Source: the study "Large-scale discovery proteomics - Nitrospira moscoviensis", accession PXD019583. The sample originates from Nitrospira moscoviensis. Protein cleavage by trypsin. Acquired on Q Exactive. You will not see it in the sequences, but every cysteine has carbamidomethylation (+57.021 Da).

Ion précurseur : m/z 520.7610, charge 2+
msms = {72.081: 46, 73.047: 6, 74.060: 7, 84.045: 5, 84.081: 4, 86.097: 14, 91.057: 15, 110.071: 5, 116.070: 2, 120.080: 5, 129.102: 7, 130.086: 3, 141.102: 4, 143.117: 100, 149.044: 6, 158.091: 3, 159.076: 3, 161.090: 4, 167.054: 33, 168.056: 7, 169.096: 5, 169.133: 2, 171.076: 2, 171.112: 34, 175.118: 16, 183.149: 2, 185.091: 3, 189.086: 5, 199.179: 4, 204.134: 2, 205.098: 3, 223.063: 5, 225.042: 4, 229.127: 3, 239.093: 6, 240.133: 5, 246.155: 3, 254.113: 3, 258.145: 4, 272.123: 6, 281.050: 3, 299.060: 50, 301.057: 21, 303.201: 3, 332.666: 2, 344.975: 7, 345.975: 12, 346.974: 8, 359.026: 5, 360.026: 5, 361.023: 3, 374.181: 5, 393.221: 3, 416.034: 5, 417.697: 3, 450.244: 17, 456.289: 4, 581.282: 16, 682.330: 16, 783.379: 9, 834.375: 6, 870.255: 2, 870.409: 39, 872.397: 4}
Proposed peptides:
#1 AVSTTMGFAR [very high]
Modifications: none
Monoisotopic mass: 1039.5121 Da
Mass error: -4.4 ppm
Matched intensity: 53%
Cleavages seen: 8 of 9
Source protein: Pyruvate dehydrogenase E1 component (pdhA, A0A0K2GIK6)
Residues: 496-505
Residues the ladder does not order: A1-V2
Marked peaks: y1 (175.12) | y2 (246.16) | y3 (393.22) | y4 (450.24) | y5 (581.28) | y6 (682.33) | y7 (783.38) | y8 (870.41) | b2 (171.11) | b3 (258.15) | y1-NH3 (158.09) | y2-NH3 (229.13) | y6-H2O++ (332.67) | b3-H2O (240.13) | a2 (143.12) | int(ST-CO) (161.09) | int(ST-H2O) (171.08) | int(ST) (189.09) | int(GF) (205.10) | imm(V) (72.08) | imm(T) (74.06) | imm(F) (120.08)